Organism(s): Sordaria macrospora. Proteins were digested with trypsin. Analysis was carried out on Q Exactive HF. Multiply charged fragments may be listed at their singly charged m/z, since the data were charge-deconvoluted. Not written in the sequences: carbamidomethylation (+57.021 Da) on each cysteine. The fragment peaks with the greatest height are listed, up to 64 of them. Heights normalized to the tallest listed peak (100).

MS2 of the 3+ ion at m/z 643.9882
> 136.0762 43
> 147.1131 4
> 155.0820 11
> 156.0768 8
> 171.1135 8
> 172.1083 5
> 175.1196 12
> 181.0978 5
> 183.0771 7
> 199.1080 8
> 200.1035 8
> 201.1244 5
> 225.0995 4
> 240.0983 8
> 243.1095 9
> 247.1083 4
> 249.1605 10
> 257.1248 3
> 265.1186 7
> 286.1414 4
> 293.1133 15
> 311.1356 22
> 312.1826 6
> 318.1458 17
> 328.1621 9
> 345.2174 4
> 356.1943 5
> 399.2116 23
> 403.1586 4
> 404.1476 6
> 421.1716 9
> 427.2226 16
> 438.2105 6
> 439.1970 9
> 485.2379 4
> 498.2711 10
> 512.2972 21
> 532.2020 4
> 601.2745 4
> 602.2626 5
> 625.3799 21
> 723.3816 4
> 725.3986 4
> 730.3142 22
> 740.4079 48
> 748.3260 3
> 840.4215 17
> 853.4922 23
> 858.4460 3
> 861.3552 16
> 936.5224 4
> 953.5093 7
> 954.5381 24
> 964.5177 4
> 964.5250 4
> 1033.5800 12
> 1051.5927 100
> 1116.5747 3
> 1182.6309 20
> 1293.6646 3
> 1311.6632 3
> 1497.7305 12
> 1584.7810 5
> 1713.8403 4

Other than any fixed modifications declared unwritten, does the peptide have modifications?
No, none.

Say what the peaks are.
| m/z | ion |
|---|---|
| 136.0762 | imm(Y) |
| 171.1135 | internal-PT-CO |
| 172.1083 | a2 |
| 175.1196 | y1 |
| 181.0978 | internal-PT-H2O |
| 183.0771 | b2-NH3 |
| 199.1080 | internal-PT |
| 200.1035 | b2 |
| 201.1244 | internal-LS |
| 225.0995 | internal-SH |
| 257.1248 | internal-QQ |
| 265.1186 | internal-YE-CO |
| 293.1133 | internal-YE |
| 311.1356 | b3-NH3 |
| 312.1826 | y2 |
| 328.1621 | b3 |
| 399.2116 | y3 |
| 421.1716 | internal-QYE |
| 427.2226 | internal-PTID |
| 438.2105 | b4-H2O |
| 439.1970 | b4-NH3 |
| 512.2972 | y4 |
| 601.2745 | b5-H2O |
| 602.2626 | b5-NH3 |
| 625.3799 | y5 |
| 723.3816 | y6-NH3 |
| 730.3142 | b6-H2O |
| 740.4079 | y6 |
| 748.3260 | b6 |
| 853.4922 | y7 |
| 861.3552 | b7-H2O |
| 936.5224 | y8-H2O |
| 954.5381 | y8 |
| 1033.5800 | y9-H2O |
| 1051.5927 | y9 |
| 1182.6309 | y10 |
| 1293.6646 | y11-H2O |
| 1584.7810 | y13-H2O |
| 1713.8403 | y14-NH3 |

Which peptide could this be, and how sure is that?
QAQQYEMPTIDLLSHR (confidence 0.99)

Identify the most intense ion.
m/z 1051.5927 corresponds to y9, i.e. the last 9 residues (PTIDLLSHR), charge 1+.

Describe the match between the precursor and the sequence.
We calculate m/z 643.9878, so the error is +0.7 ppm.